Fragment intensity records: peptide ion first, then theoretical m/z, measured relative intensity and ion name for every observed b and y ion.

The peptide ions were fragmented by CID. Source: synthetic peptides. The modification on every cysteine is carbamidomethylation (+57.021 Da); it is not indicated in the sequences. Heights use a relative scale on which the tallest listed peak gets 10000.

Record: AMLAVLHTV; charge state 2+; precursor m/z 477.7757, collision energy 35
BEGIN PEAKS
203.085	3738 (b2)
219.134	1779 (y2)
235.142	14 (y4++)
284.676	44 (y5++)
316.169	3813 (b3)
320.195	110 (y6++)
356.193	3452 (y3)
368.712	85 (b7++)
376.737	3425 (y7++)
387.206	4885 (b4)
419.236	8501 (b8++)
442.257	1204 (y8++)
469.277	10000 (y4)
486.274	2783 (b5)
568.345	5640 (y5)
599.359	2323 (b6)
639.382	6763 (y6)
736.417	3406 (b7)
752.466	7900 (y7)
837.465	1686 (b8)
883.507	69 (y8)
END PEAKS

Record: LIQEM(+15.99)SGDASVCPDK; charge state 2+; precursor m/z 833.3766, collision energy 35
BEGIN PEAKS
262.140	138 (y2)
355.234	1225 (b3)
359.193	4795 (y3)
484.277	724 (b4)
518.224	892 (y10++)
519.223	10000 (y4)
618.292	1722 (y5)
631.312	1740 (b5)
656.263	69 (y12++)
705.324	4858 (y6)
718.344	1682 (b6)
720.292	9233 (y13++)
775.365	1198 (b7)
776.361	3884 (y7)
890.392	1750 (b8)
891.388	1486 (y8)
948.409	2686 (y9)
961.430	2893 (b9)
1035.441	4192 (y10)
1048.462	1102 (b10)
1147.530	3845 (b11)
1182.477	2465 (y11)
1307.561	4343 (b12)
1311.519	3054 (y12)
1404.613	64 (b13)
1439.578	593 (y13)
1519.640	685 (b14)
1552.662	56 (y14)
END PEAKS

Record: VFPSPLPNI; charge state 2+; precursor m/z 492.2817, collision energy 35
BEGIN PEAKS
246.145	431 (y2)
247.144	3684 (b2)
343.198	10000 (y3)
344.197	2117 (b3)
431.229	2477 (b4)
456.282	1210 (y4)
528.282	327 (b5)
553.334	3450 (y5)
640.366	757 (y6)
641.366	8945 (b6)
737.419	8369 (y7)
738.419	3357 (b7)
852.461	2371 (b8)
END PEAKS

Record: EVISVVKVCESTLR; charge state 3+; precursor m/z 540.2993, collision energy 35
BEGIN PEAKS
175.119	84 (y1)
195.129	13 (y3++)
229.118	557 (b2)
238.645	47 (y4++)
288.203	132 (y2)
303.166	69 (y5++)
342.202	247 (b3)
378.237	6 (b7++)
383.182	835 (y6++)
389.251	241 (y3)
427.771	239 (b8++)
429.234	116 (b4)
432.716	330 (y7++)
476.283	513 (y4)
496.763	3867 (y8++)
507.786	125 (b9++)
528.303	2500 (b5)
546.298	4988 (y9++)
572.308	90 (b10++)
595.832	2964 (y10++)
605.325	802 (y5)
615.824	54 (b11++)
627.371	86 (b6)
639.348	10000 (y11++)
666.347	17 (b12++)
695.890	5625 (y12++)
745.424	131 (y13++)
755.466	37 (b7)
765.356	1320 (y6)
854.535	49 (b8)
864.424	1103 (y7)
992.519	13 (y8)
1143.608	3 (b10)
END PEAKS

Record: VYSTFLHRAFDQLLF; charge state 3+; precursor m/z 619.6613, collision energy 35
BEGIN PEAKS
263.139	75 (b2)
279.170	226 (y2)
350.171	13 (b3)
392.254	40 (y3)
424.719	19 (b7++)
451.219	10 (b4)
502.769	35 (b8++)
505.277	37 (y8++)
520.313	128 (y4)
538.288	269 (b9++)
573.806	48 (y9++)
598.287	403 (b5)
611.822	85 (b10++)
635.340	20 (y5)
669.336	81 (b11++)
711.371	46 (b6)
733.365	559 (b12++)
754.406	38 (y12++)
782.408	36 (y6)
789.907	4048 (b13++)
797.922	493 (y13++)
846.449	10000 (b14++)
853.445	6 (y7)
879.454	65 (y14++)
1004.531	3 (b8)
1009.547	4 (y8)
1075.568	18 (b9)
1222.637	4 (b10)
1337.664	14 (b11)
END PEAKS

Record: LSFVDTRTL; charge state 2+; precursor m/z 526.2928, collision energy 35
BEGIN PEAKS
201.123	1473 (b2)
233.150	1031 (y2)
245.653	4 (y4++)
303.166	70 (y5++)
348.192	1281 (b3)
352.701	14 (y6++)
389.251	812 (y3)
410.222	268 (b7++)
426.235	5908 (y7++)
447.260	3218 (b4)
460.745	2457 (b8++)
469.751	614 (y8++)
490.298	2756 (y4)
562.287	1282 (b5)
605.325	10000 (y5)
663.335	254 (b6)
704.394	5312 (y6)
819.436	2089 (b7)
851.462	6113 (y7)
920.484	970 (b8)
938.494	904 (y8)
END PEAKS